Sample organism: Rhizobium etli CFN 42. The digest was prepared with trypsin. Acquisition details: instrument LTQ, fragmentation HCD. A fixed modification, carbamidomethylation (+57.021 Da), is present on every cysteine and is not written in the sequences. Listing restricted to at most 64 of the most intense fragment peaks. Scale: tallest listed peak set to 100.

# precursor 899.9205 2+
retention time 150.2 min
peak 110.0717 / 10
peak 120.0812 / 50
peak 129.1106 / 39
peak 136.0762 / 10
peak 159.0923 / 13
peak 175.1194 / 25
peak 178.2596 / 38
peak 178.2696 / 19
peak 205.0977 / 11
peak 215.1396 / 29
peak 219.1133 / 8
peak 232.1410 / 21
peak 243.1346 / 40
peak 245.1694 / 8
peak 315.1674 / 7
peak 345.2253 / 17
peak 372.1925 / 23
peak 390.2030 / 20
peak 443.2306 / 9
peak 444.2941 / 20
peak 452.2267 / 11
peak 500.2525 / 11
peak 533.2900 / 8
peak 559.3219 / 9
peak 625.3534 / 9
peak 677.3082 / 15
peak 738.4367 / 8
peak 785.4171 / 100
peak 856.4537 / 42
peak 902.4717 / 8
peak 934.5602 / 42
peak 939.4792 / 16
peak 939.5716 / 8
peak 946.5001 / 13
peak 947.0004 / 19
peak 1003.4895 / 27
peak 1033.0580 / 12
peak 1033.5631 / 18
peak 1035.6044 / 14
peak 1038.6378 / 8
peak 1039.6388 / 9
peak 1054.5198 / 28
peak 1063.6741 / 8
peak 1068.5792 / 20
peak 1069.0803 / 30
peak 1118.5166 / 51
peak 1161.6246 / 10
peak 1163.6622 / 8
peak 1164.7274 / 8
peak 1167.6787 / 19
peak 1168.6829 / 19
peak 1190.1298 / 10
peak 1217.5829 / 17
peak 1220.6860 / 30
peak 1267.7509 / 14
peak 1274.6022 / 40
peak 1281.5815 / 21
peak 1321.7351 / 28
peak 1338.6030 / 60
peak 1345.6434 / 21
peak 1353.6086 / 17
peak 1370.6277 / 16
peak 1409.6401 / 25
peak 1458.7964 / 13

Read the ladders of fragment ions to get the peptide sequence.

The precursor, m/z 899.9205 with charge state 2+, has neutral mass 1797.826 Da.

y ions: C-terminus first, starting mass water plus a proton (19.018):
y1 175.1194: +156.1016 = R
y2 232.1410: +57.0216 = G
y3 345.2253: +113.0843 = L/I
y4 444.2941: +99.0688 = V
y5 559.3219: +115.0278 = D
y7 785.4171: +226.0952 = a gap (could be E + P, in either order)
y8 856.4537: +71.0366 = A
y9 1003.4895: +147.0358 = M(+15.99)
y10 1118.5166: +115.0271 = D
y11 1281.5815: +163.0649 = Y
y12 1338.6030: +57.0215 = G
y13 1409.6401: +71.0371 = A
MH+ - last y ion: 389.19 = a stretch of undetermined residues

We read the b series from the N-terminus, starting from a proton (1.007):
b2 243.1346: +242.1273 = a gap (could be E + L/I, or K + N, in either order)
b3 390.2030: +147.0684 = F

The steps fix [gap 242.1273]FAGYDM(ox)A[gap 226.0952]DVLGR, where a mass stands for residues that they leave open. L is written for L/I.

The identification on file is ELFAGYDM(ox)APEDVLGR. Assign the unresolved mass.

EL weighs 242.127, for the gap of 242.1273.
PE weighs 226.095, for the gap of 226.0952.
Total: 1797.824 Da calculated, 1797.826 Da from the precursor.

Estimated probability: 0.99
Matched peaks: {"785.4171": "y(7)", "1338.6030": "y(12)", "1118.5166": "y(10)", "120.0812": "Imm-F", "856.4537": "y(8)", "1274.6022": "y(12)-CH4SO", "243.1346": "b(2)", "215.1396": "a(2)", "1054.5198": "y(10)-CH4SO", "1003.4895": "y(9)", "175.1194": "y(1)", "1409.6401": "y(13)", "372.1925": "b(3)-H2O", "232.1410": "y(2)", "1281.5815": "y(11)", "1345.6434": "y(13)-CH4SO", "390.2030": "b(3)", "444.2941": "y(4)", "345.2253": "y(3)", "1217.5829": "y(11)-CH4SO", "500.2525": "b(5)-H2O", "136.0762": "Imm-Y", "559.3219": "y(5)", "443.2306": "b(4)-H2O", "219.1133": "int. FA"}